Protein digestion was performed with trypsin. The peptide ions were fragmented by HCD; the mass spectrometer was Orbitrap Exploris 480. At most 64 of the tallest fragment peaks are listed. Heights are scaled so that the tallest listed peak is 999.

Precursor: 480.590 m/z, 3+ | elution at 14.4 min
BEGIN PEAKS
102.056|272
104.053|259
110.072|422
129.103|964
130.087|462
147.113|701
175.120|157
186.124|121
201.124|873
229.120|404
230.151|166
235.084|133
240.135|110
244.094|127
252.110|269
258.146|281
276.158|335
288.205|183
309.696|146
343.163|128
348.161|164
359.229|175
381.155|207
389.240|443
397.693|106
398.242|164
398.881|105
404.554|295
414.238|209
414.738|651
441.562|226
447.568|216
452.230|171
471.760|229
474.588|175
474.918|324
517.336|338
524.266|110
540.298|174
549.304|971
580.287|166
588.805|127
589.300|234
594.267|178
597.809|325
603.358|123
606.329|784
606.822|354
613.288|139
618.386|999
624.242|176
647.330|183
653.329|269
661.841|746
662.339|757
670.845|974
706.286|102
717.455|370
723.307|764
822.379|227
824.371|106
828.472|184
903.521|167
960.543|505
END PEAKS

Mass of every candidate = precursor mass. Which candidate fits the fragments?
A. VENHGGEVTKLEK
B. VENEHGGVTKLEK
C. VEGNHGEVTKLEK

Option A: VENHGGEVTKLEK.

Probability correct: 99%
Interpreted peaks:
m/z 102.056: immonium E
m/z 110.072: immonium H
m/z 129.103: y1-H2O
m/z 130.087: y1-NH3
m/z 147.113: y1
m/z 201.124: a2
m/z 229.120: b2
m/z 230.151: int. TK
m/z 244.094: int. EN
m/z 252.110: int. NH
m/z 258.146: y2-H2O
m/z 276.158: y2
m/z 309.696: y5²⁺
m/z 343.163: b3
m/z 359.229: y6²⁺
m/z 381.155: int. ENH
m/z 389.240: y3
m/z 404.554: y11³⁺
m/z 447.568: y12³⁺
m/z 474.588: prec-H2O³⁺
m/z 474.918: prec-NH3³⁺
m/z 517.336: y4
m/z 540.298: y10-H2O²⁺
m/z 549.304: y10²⁺
m/z 594.267: b6
m/z 597.809: y11-NH3²⁺
m/z 606.329: y11²⁺
m/z 618.386: y5
m/z 647.330: b12²⁺
m/z 661.841: y12-H2O²⁺
m/z 662.339: y12-NH3²⁺
m/z 670.845: y12²⁺
m/z 706.286: b7-NH3
m/z 717.455: y6
m/z 723.307: b7
m/z 822.379: b8
m/z 903.521: y8
m/z 960.543: y9